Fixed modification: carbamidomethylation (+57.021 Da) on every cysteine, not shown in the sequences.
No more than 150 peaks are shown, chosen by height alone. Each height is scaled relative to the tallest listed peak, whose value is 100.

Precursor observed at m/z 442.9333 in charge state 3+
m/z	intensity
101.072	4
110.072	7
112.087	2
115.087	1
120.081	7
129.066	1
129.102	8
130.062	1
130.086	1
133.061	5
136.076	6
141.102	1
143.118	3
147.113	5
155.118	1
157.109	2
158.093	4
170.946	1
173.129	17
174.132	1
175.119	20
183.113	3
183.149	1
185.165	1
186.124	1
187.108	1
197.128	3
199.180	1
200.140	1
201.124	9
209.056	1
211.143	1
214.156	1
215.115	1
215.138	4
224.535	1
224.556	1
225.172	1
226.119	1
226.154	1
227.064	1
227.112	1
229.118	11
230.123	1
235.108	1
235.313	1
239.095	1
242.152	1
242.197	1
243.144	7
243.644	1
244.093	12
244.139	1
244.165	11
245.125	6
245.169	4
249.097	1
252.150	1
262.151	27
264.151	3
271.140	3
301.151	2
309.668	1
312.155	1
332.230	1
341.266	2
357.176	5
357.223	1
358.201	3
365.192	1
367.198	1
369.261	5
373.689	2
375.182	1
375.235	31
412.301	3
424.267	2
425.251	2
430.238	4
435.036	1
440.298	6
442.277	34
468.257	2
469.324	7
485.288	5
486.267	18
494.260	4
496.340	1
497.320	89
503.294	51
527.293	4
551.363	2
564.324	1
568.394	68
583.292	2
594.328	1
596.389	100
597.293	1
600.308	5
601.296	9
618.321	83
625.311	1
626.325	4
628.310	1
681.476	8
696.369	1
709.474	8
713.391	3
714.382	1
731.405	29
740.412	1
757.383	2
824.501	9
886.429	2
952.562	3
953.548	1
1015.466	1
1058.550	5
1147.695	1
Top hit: RLVAGVLDQLSR
How sure: 0.99
Mods: none
Chemical formula: C57H103N19O17
Intensity explained: 79%
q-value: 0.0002
Annotated peaks:
* 596.389 = b6
* 497.320 = b5
* 618.321 = y5
* 568.394 = a6
* 503.294 = y4
* 375.235 = y3
* 731.405 = y6
* 262.151 = y2
* 175.119 = y1
* 486.267 = y4-NH3
* 173.129 = internal-LS-CO
* 244.093 = internal-DQ
* 229.118 = internal-LD
* 201.124 = internal-LS
* 824.501 = b8
* 601.296 = y5-NH3
* 709.474 = b7
* 681.476 = a7
* 243.144 = y4-H2O 2+
* 469.324 = a5
* 440.298 = b4
* 245.125 = y2-NH3
* 357.176 = internal-LDQ
* 485.288 = y4-H2O
* 369.261 = b3
* 600.308 = y5-H2O
* 101.072 = imm Q
* 158.093 = y1-NH3
* 183.113 = internal-LS-H2O
* 713.391 = y6-H2O
* 952.562 = b9
* 412.301 = a4
* 301.151 = y5-NH3 2+
* 341.266 = a3
* 157.109 = y1-H2O
* 112.087 = imm R-NH3
* 252.150 = y4 2+
* 244.139 = y2-H2O
* 714.382 = y6-NH3
* 230.123 = internal-LD isotope
* 129.066 = internal-AG
* 214.156 = internal-QL-CO
* 357.223 = y3-H2O
* 309.668 = y5 2+
* 242.197 = a2
* 174.132 = internal-LS-CO isotope
* 242.152 = internal-QL
* 243.644 = y4-H2O 2+ isotope

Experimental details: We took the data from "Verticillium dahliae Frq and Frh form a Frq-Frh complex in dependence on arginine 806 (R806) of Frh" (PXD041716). The material is from Verticillium dahliae JR2. Conditions of this sample: strain: JR2; material: mycelium; medium: simulated xylem medium; time: 2 days; extract: GFP pull-down eluate. Digestion: trypsin. Mass spectrometer used: Q Exactive HF. Where isotope peaks gave a fragment's charge, it was converted to its singly charged m/z.